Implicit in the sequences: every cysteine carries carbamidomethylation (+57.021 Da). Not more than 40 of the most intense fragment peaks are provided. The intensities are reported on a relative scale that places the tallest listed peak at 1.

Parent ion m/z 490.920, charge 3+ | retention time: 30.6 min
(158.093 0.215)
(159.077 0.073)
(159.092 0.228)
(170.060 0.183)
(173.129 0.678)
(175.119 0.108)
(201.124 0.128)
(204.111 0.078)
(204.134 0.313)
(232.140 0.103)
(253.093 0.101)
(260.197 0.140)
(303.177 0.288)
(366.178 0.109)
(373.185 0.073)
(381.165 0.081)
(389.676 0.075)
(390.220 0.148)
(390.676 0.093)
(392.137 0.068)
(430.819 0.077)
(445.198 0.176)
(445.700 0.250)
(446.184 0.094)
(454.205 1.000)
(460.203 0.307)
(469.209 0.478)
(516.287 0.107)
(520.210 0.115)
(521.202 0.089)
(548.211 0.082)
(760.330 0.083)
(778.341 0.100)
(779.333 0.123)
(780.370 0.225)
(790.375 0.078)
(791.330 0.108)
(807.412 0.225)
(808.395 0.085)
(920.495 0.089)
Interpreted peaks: y1 at 175.119; y2 at 232.140; y3 at 303.177; y5 at 516.287; y8 at 807.412; y9 at 920.495; b8 at 808.395; b8-H2O at 790.375; a2 at 158.093
Likeliest peptide: NALDHLSGFNVAGR
How sure: 99%
Formula: C63H99N21O20
Theoretical neutral mass: 1469.7375 Da
Cleavages seen: 7 of 13
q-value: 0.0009
Measured neutral mass: 1469.738 Da

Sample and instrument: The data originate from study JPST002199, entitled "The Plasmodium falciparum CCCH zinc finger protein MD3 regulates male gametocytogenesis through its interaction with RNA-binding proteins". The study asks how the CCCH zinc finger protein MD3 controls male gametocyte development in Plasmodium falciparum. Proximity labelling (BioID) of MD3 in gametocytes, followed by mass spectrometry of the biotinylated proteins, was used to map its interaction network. Conditions of this sample: organism: Plasmodium falciparum. The protease here was trypsin. Note that fragmentation was by HCD.